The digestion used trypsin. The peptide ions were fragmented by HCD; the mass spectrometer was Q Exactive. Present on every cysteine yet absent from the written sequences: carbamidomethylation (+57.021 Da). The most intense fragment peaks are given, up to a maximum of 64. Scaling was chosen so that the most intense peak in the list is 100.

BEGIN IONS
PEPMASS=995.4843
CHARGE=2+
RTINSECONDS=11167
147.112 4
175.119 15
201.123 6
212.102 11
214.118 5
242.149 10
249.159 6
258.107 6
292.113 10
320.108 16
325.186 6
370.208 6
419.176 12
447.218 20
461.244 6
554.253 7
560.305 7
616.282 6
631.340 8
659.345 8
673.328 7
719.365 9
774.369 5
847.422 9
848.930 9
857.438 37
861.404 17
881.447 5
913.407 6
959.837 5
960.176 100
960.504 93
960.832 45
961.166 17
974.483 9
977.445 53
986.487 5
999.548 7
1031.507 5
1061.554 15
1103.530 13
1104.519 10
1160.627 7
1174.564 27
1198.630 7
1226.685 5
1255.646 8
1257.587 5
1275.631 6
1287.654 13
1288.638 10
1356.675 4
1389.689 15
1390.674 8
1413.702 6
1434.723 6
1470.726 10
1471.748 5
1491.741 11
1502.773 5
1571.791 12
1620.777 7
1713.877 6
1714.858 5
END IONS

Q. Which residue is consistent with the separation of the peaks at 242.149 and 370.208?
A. Observed difference: 128.059. Matching residue: glutamine (Q). Residue mass: 128.059.

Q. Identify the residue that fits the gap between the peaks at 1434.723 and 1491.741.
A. Spacing 57.018 -> glycine (G), residue mass 57.021.

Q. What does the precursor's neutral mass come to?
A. 1988.954 Da; that is (m/z − 1.00728) times 2.

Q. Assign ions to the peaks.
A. y1 = 175.119, b2 = 242.149, b3 = 370.208, y7 = 774.369, y8 = 861.404, y9 = 974.483, precursor-H2O^2+ = 986.487, y10 = 1103.530, y11 = 1174.564, y12 = 1287.654, y13 = 1434.723, y14 = 1491.741, y15 = 1620.777

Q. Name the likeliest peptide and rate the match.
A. LQQEGFIAEISEQGEGVR (confidence 0.90)

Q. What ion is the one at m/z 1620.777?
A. m/z: 1620.777 | Ion: y15 | Description: the last 15 residues (EGFIAEISEQGEGVR), charge 1+